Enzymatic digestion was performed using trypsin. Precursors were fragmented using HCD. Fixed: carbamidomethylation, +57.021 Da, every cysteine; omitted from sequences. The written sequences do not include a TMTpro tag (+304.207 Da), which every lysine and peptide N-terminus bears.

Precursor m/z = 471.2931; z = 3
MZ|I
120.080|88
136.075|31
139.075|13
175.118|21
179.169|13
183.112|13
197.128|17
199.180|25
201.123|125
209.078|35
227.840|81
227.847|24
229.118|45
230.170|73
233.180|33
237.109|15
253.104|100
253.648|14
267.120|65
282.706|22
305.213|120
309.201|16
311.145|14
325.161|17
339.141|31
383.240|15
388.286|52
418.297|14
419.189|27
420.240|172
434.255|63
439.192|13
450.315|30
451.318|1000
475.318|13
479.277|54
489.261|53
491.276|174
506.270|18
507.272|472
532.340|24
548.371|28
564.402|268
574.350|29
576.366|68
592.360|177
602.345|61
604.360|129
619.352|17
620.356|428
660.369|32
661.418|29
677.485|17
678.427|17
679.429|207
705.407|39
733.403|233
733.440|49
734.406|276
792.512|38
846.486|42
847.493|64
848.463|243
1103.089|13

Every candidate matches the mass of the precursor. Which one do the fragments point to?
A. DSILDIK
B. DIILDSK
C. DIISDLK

A.

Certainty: confident
Fragment annotation: 451.318 (y1), 507.272 (b2), 620.356 (b3), 564.402 (y2), 848.463 (b5), 679.429 (y3), 592.360 (a3), 420.240 (b1), 201.123 (int SI), 305.213 (whole tag), 602.345 (b3-18), 479.277 (a2), 489.261 (b2-18), 733.440 (b4), 229.118 (int LD), 792.512 (y4), 661.418 (y3-18), 282.706 (y2(2+)), 183.112 (int SI-18)